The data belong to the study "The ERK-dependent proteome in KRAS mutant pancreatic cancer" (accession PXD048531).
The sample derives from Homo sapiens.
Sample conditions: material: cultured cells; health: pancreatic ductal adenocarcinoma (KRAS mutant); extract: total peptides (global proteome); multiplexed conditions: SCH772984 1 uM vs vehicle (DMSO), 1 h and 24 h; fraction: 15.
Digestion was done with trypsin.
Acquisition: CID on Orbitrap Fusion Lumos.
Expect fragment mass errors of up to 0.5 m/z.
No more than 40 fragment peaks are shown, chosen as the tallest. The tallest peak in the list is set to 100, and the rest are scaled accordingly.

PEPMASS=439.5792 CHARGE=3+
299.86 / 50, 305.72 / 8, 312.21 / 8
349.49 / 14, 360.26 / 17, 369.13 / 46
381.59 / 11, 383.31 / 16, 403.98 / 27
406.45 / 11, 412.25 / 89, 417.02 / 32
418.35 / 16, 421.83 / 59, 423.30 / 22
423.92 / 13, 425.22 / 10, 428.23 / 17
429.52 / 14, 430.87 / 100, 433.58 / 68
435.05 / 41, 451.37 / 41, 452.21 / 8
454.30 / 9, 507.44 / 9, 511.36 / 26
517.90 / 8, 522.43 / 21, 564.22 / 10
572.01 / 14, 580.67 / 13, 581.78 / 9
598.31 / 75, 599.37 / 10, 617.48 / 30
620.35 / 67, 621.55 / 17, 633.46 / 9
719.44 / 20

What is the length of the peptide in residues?
Residues: 10.

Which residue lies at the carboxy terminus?
Arginine, written R.

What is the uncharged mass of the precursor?
1315.716 Da, found by subtracting 1.00728 from the m/z and multiplying the difference by 3.

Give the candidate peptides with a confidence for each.
[TMTpro]-DSLVSGAAHR - 99%

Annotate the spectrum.
m/z 299.86: y6++
m/z 312.21: y2
m/z 349.49: y7++
m/z 383.31: y3
m/z 403.98: b5++
m/z 433.58: prec-H2O+++
m/z 454.30: y4
m/z 511.36: y5
m/z 572.01: b9++
m/z 598.31: y6
m/z 599.37: y6 iso1
m/z 620.35: b3
m/z 621.55: b3 iso1
m/z 719.44: b4

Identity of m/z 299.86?
The ion y6++ gives the peak at m/z 299.86; it corresponds to the last 6 residues (SGAAHR), charge 2+.

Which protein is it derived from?
Huntingtin-interacting protein 1 (HIP1, O00291), residues 578 to 587.

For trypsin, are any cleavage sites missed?
None.

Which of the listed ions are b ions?
b3, b4, b5 and b9.